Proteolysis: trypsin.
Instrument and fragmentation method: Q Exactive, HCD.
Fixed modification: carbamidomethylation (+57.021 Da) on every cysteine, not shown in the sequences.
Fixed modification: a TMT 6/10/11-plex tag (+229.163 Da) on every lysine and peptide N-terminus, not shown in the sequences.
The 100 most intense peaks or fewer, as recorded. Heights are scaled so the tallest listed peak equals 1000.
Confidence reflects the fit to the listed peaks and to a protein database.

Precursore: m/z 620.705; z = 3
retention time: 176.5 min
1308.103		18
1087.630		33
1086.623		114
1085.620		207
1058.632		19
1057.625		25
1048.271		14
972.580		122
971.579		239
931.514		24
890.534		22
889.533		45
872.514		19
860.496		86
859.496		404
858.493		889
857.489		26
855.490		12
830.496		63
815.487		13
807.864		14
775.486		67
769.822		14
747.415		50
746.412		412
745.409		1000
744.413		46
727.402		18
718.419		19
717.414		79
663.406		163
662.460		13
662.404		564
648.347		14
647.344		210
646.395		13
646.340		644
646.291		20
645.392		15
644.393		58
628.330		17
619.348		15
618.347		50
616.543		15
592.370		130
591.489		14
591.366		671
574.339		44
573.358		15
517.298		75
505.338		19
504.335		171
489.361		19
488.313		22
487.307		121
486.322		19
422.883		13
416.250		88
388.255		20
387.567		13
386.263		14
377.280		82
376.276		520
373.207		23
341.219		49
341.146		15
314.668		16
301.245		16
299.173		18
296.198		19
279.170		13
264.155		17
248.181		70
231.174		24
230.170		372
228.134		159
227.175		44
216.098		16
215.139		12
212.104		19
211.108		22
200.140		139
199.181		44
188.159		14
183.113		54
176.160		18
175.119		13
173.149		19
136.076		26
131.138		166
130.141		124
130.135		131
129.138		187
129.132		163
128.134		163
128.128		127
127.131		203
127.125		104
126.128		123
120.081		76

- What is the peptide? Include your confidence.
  {"WTEVLLNIASQK": "99%"}

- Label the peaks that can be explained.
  [(745.409, "b4+"), (858.493, "b5+"), (591.366, "y3+"), (646.340, "b3+"), (662.404, "y4+"), (376.276, "y1+"), (746.412, "b4+ 13C"), (859.496, "b5+ 13C"), (230.170, "cleaved tag"), (971.579, "b6+"), (647.344, "b3+ 13C"), (1085.620, "b7+"), (127.131, "tag reporter"), (129.138, "tag reporter"), (504.335, "y2+"), (131.138, "tag reporter"), (663.406, "y4+ 13C"), (128.134, "tag reporter"), (129.132, "tag reporter"), (228.134, "internal LN"), (200.140, "internal LN-CO"), (130.135, "tag reporter"), (592.370, "y3+ 13C"), (128.128, "tag reporter"), (130.141, "tag reporter"), (126.128, "tag reporter"), (972.580, "b6+ 13C"), (487.307, "y2-NH3+"), (1086.623, "b7+ 13C"), (127.125, "tag reporter"), (416.250, "b1+"), (860.496, "b5+ 13C2"), (377.280, "y1+ 13C"), (717.414, "a4+"), (517.298, "b2+"), (775.486, "y5+"), (830.496, "a5+"), (644.393, "y4-H2O+"), (747.415, "b4+ 13C2"), (618.347, "a3+"), (341.219, "internal LLN"), (889.533, "y6+"), (227.175, "internal LL"), (199.181, "internal LL-CO"), (574.339, "y3-NH3+"), (1087.630, "b7+ 13C2"), (1057.625, "a7+"), (231.174, "cleaved tag 13C"), (488.313, "y2-NH3+ 13C"), (890.534, "y6+ 13C"), (505.338, "y2+ 13C"), (486.322, "y2-H2O+"), (1058.632, "a7+ 13C"), (718.419, "a4+ 13C"), (299.173, "internal NIA"), (727.402, "b4-H2O+"), (628.330, "b3-H2O+"), (216.098, "internal SQ"), (645.392, "y4-H2O+ 13C"), (573.358, "y3-H2O+"), (619.348, "a3+ 13C"), (648.347, "b3+ 13C2")]

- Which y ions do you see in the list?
  y1, y2, y3, y4, y5 and y6.

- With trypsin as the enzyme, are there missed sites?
  It has none.